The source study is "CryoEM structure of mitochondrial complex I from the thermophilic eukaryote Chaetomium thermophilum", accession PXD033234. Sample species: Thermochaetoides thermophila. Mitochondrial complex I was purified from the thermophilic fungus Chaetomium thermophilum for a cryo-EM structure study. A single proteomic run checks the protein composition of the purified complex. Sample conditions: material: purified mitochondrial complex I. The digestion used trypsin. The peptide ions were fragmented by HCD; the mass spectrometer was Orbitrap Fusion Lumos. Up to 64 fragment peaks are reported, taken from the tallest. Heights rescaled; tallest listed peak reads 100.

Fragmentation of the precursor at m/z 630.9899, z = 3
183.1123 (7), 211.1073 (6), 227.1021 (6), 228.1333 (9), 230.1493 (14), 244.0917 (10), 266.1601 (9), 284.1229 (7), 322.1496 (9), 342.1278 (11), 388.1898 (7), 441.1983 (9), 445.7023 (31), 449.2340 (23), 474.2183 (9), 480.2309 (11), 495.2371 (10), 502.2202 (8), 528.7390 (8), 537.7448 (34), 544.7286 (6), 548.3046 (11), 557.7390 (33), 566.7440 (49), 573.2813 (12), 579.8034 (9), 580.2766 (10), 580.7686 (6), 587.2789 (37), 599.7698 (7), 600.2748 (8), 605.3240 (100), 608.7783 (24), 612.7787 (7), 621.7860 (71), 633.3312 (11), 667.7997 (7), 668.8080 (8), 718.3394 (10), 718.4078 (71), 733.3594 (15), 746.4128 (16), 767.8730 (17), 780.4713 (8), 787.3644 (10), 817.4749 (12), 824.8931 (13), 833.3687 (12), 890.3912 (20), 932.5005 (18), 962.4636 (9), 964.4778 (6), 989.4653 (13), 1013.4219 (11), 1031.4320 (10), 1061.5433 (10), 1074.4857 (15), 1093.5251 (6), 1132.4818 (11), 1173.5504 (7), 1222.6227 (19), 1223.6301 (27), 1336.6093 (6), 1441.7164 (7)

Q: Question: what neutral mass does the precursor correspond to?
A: The m/z less the proton mass (1.00728), all multiplied by 3, is 1889.948 Da.

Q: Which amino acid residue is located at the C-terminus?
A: Lysine, symbol K.

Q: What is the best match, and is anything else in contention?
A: SPHKPDAPEDVIGVGSSAK (99%)

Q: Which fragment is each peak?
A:
ion	m/z
internal PDA	284.12
b3	322.15
internal PED	342.13
internal PEDV	441.20
y5	449.23
b9²⁺	480.23
b10-H2O²⁺	528.74
b10²⁺	537.74
y6	548.30
y12²⁺	579.80
b11²⁺	587.28
y7	605.32
y8	718.41
b7	733.36
y9	817.47
y10	932.50
y11	1061.54
b10	1074.49
b11	1173.55
y15	1441.72

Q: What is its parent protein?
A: Disulfide oxidoreductase-like protein (CTHT_0009100, G0S083, Chaetomium thermophilum), residues 103 to 121.

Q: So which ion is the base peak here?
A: You are looking at y7 at m/z 605.3240, which corresponds to the last 7 residues (GVGSSAK), charge 1+.

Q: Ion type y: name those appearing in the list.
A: y5, y6, y7, y8, y9, y10, y11, y12 and y15.